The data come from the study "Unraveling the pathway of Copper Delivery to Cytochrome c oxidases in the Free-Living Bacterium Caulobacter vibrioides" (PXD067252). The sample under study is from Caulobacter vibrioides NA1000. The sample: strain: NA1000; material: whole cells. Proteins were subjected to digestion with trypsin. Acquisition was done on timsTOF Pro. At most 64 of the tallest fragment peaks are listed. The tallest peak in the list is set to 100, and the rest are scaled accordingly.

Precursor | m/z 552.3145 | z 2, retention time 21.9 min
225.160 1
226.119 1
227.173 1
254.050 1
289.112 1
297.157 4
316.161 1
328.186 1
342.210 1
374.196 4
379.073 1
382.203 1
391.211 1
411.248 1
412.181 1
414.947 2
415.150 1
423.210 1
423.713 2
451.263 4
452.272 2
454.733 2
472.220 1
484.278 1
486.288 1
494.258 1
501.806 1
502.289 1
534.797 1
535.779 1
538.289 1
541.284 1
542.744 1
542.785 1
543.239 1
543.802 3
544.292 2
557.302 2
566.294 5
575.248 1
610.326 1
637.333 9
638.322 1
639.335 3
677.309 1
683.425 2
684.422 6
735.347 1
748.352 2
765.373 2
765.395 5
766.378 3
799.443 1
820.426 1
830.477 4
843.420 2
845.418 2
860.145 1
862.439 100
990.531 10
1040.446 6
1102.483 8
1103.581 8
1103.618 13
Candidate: LKPQADYLR
Posterior probability: 0.99
Alternatives: none in contention
Molecular formula: C50H82N14O14 | Calculated mass: 1102.6135 Da | Matched intensity: 64% | Bond coverage: 6 of 8
Fragment ions: 862.44 y7, 1103.62 prec, 990.53 y8, 637.33 y5, 566.29 y4, 765.40 y6, 451.26 y3, 297.16 int(PQA), 374.20 y6-18^2, 543.80 prec-17^2, 748.35 y6-17, 845.42 y7-17, 225.16 b2-17, 575.25 int(PQADY), 412.18 int(PQAD), 423.21 y7-17^2, 226.12 int(PQ)